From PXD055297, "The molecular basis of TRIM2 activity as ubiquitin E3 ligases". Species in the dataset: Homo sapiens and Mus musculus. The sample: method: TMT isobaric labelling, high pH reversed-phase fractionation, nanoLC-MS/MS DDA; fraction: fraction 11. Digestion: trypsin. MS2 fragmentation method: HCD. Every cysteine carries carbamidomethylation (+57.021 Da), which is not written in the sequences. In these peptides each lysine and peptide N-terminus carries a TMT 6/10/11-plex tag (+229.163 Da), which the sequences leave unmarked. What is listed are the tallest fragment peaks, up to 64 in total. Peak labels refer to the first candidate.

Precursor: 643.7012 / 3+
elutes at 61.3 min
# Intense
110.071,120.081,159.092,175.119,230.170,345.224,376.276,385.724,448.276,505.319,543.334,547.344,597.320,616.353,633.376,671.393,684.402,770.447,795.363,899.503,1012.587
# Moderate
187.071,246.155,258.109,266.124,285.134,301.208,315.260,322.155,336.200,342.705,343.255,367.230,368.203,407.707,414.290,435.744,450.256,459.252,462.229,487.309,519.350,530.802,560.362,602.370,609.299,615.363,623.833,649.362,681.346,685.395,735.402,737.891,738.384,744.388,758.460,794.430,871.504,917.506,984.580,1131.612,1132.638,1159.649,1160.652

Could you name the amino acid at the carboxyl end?
Residue: lysine (K).

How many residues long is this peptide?
The peptide has 12 residues.

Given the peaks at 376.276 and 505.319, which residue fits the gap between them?
The peaks are 129.043 apart, matching glutamate (E) with residue mass 129.043.

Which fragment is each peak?
- imm H, 110.071
- imm F, 120.081
- whole tag, 230.170
- EQ internal, 258.109
- HQ internal, 266.124
- FH internal, 285.134
- a1, 315.260
- b1, 343.255
- y1, 376.276
- y4(2+), 385.724
- b2, 414.290
- y5-H2O(2+), 450.256
- y5(2+), 459.252
- y2-H2O, 487.309
- y2, 505.319
- b3, 543.334
- y3-H2O, 615.363
- y3-NH3, 616.353
- y3, 633.376
- b4, 671.393
- a6, 871.504
- b6, 899.503
- y5, 917.506
- b7, 1012.587
- b8, 1159.649
- b8+i, 1160.652

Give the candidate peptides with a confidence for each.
{"IAEQVEIFHQEK": "99%"}